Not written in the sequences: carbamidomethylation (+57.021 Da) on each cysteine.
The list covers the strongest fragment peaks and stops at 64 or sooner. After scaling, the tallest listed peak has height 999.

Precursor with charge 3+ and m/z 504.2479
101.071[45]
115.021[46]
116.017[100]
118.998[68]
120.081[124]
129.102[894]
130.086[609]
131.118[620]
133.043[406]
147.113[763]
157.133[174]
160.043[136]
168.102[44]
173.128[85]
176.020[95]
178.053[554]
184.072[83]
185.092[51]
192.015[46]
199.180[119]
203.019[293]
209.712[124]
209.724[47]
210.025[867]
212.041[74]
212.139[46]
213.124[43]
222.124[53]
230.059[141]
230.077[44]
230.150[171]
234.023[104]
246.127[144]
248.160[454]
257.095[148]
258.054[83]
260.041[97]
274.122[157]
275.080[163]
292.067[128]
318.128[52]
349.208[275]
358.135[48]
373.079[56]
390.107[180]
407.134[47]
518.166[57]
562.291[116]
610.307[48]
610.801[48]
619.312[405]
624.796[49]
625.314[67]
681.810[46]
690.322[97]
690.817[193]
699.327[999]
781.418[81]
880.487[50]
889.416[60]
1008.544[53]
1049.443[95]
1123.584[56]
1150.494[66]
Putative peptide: ICNDQVRFETTK (99%)
Share of listed intensity explained: 57%
Bond coverage: 10 of 11
Residues the ladder does not order: F8-E9
Assigned peaks: 101.071 immonium Q, 120.081 immonium F, 129.102 y1-H2O, 130.086 y1-NH3, 133.043 immonium C(cam), 147.113 y1, 230.077 int(ND), 230.150 y2-H2O, 246.127 a2, 248.160 y2, 274.122 b2, 275.080 int(CN), 349.208 y3, 358.135 int(NDQ), 390.107 int(CND), 518.166 int(CNDQ), 562.291 y9^2+, 610.307 y10-H2O^2+, 610.801 y10-NH3^2+, 619.312 y10^2+, 625.314 y5, 690.322 y11-H2O^2+, 690.817 y11-NH3^2+, 699.327 y11^2+, 781.418 y6, 880.487 y7, 1008.544 y8

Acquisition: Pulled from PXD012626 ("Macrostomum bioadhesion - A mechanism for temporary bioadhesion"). Sample source (organism): Macrostomum lignano. The sample: strain: DV1; material: adhesive footprints. Proteolysis: trypsin. The mass spectrometer used was Q Exactive, with HCD as the fragmentation method.